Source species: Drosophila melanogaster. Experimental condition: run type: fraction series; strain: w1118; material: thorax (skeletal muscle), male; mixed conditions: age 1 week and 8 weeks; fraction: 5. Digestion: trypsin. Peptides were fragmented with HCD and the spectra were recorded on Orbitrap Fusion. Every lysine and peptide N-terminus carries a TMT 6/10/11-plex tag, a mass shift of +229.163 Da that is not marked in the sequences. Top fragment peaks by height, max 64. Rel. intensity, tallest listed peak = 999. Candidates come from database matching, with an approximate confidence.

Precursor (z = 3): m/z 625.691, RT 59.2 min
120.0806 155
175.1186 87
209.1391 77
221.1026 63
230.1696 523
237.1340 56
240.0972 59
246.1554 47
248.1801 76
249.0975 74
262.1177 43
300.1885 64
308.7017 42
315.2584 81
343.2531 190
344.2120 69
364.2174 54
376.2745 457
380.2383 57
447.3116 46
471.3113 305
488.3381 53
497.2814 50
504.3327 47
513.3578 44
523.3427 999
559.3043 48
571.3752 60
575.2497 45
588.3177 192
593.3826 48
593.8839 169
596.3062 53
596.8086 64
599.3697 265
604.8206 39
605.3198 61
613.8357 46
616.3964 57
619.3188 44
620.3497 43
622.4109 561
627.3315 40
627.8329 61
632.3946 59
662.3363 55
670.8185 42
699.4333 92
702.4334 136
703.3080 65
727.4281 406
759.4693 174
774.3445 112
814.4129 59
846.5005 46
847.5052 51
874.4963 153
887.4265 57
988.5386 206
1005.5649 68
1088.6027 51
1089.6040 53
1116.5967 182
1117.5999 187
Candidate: LQQQFNQHVFK [99%]
PTMs: only the fixed ones | Calculated mass: 1874.0568 Da | Share of listed intensity explained: 69% | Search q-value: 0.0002
Explained peaks:
m/z 523.3427: y2
m/z 622.4109: y3
m/z 230.1696: whole tag
m/z 376.2745: y1
m/z 727.4281: b4
m/z 471.3113: b2
m/z 599.3697: b3
m/z 988.5386: b6
m/z 343.2531: b1
m/z 1117.5999: b7 13C
m/z 1116.5967: b7
m/z 759.4693: y4
m/z 120.0806: Imm-F
m/z 874.4963: b5
m/z 699.4333: a4
m/z 315.2584: a1
m/z 209.1391: int HV-CO
m/z 627.8329: b8^2 13C
m/z 571.3752: a3
m/z 380.2383: y4^2
m/z 237.1340: int HV
m/z 1089.6040: a7 13C
m/z 1088.6027: a7
m/z 846.5005: a5
m/z 262.1177: int FN
m/z 627.3315: b8^2